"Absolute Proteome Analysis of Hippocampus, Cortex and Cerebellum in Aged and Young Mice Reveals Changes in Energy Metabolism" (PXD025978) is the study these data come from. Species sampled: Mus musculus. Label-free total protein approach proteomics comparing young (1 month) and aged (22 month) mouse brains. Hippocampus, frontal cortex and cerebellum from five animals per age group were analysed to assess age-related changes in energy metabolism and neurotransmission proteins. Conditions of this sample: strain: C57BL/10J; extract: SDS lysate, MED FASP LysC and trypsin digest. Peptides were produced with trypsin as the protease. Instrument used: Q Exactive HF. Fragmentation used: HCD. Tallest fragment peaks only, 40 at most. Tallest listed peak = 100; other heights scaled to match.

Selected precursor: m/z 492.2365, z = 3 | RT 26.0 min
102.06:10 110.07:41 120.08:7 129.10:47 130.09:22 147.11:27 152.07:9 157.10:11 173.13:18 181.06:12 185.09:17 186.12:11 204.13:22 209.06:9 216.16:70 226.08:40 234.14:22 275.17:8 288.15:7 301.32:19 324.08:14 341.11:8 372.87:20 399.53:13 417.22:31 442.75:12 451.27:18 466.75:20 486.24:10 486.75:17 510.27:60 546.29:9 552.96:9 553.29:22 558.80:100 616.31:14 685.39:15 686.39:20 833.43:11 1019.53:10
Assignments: y1 +K 147.11 | y2 +G 204.13 | y3 +A 275.17 | y6 +SPS 546.29 | y8 +MR 833.43 | y8++ 417.22 | y9++ +V 466.75 | y10 +S 1019.53 | y10++ 510.27 | y11++ +P 558.80 | y11+++ 372.87 | y12++ +D 616.31 | y1-H2O 129.10 | y1-NH3 130.09 | y2-H2O 186.12 | b2-H2O 226.08 | b3-H2O 341.11 | a1 102.06 | int. PS-CO 157.10 | int. PS 185.09
Peptide: ENDPSVMRSPSAGK (prob. 0.99)
Mods: none | Calculated mass: 1473.6882 Da | Bonds covered: 9 of 13 | From protein: Acetyl-CoA carboxylase 1 (Acaca, Q5SWU9) | Position in protein: 747-760 | Protein's organism: Mus musculus